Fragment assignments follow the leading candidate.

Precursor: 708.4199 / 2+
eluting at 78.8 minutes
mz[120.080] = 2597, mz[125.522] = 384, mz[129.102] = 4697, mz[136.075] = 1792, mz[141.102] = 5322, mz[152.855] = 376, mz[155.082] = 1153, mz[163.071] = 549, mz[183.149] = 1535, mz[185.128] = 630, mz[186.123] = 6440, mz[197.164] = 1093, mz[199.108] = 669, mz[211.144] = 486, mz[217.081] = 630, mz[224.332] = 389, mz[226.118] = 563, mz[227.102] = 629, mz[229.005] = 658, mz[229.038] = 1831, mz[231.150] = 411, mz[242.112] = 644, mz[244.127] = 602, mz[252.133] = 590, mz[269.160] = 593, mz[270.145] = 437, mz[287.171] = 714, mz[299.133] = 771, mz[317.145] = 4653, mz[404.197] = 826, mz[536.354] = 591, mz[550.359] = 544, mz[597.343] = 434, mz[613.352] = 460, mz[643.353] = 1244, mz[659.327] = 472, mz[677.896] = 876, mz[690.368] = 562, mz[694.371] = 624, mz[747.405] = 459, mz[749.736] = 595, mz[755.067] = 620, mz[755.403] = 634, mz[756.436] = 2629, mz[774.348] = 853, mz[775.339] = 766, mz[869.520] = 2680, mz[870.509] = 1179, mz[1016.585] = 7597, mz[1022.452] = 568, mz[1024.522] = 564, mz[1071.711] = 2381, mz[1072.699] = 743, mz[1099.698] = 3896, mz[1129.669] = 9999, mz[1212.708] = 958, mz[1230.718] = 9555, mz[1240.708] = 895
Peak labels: 120.080 -> imm(F) | 155.082 -> PG internal | 163.071 -> y2 | 183.149 -> LP-CO internal | 211.144 -> LP internal | 242.112 -> PGS internal | 269.160 -> b2-H2O | 270.145 -> b2-NH3 | 287.171 -> b2 | 299.133 -> y4-H2O | 317.145 -> y4 | 643.353 -> y7 | 756.436 -> y8 | 869.520 -> y9 | 1016.585 -> y10 | 1099.698 -> b9 | 1129.669 -> y11 | 1212.708 -> y12-H2O | 1230.718 -> y12
Putative IDs: {"K[Carbamidomethyl]TLFILRGLPGSG": 0.45, "[Carbamidomethyl]-KTLFILRGLPGSG": 0.45}
From protein: 2',3'-cyclic-nucleotide 3'-phosphodiesterase (CNP, P09543)
Protein positions: 50-62
Measured neutral mass: 1414.825 Da

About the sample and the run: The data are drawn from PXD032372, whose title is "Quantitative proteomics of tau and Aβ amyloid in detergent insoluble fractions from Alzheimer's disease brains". Material from Homo sapiens was analysed. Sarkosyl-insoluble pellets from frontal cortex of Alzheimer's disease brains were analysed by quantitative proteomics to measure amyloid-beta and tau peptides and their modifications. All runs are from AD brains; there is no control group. Sample conditions: material: frontal cortex; clinical group: Alzheimer's disease. Digestion was done with Lys-N. The measurements used Orbitrap Eclipse as the mass spectrometer and HCD for fragmentation.